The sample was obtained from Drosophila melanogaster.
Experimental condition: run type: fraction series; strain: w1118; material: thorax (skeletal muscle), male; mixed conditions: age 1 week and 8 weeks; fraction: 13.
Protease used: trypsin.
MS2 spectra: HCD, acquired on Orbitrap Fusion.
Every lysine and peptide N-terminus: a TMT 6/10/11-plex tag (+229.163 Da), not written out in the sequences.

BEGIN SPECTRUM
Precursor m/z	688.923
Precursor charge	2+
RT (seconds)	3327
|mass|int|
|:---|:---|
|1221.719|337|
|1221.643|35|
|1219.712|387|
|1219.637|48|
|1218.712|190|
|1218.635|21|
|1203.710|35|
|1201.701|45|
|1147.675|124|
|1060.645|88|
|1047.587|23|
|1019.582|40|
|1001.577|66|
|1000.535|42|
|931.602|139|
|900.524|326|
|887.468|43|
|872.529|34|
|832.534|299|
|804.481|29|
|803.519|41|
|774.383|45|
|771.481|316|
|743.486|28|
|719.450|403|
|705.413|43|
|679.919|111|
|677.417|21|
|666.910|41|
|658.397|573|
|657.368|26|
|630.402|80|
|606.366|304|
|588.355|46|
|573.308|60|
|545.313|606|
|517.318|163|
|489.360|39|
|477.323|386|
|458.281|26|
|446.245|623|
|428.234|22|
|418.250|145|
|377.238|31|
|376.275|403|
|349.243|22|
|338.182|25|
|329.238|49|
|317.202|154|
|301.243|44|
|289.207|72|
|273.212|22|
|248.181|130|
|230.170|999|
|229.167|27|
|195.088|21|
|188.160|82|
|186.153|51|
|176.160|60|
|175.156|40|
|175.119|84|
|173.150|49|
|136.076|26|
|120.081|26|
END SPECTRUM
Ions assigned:
y1 +K 376.275
y2 +T 477.323
y3 +E 606.366
y4 +L 719.450
y5 +I 832.534
y6 +V 931.602
y7 +E 1060.645
b1 +S 317.202
b2 +E 446.245
b3 +V 545.313
b4 +I 658.397
b5 +L 771.481
b6 +E 900.524
b7 +T 1001.577
y3-H2O 588.355
b2-H2O 428.234
a1 289.207
a2 418.250
a3 517.318
a4 630.402
a5 743.486
a6 872.529
p-H2O 2+ 679.919
tag ion 230.170
Putative peptide: SEVILETK
Match confidence: very high
PTMs: only the fixed ones | Molecular formula: C56[13C]8H111N11[15N]2O19 | Matched intensity: 72% | Backbone bonds with an ion: 7 of 7 | Protein: Nuclear pore complex protein Nup214 (Nup214, Q9W1X4) | Residues: 867-874 | Precursor neutral mass: 1375.831 Da | Order not shown by the fragments: none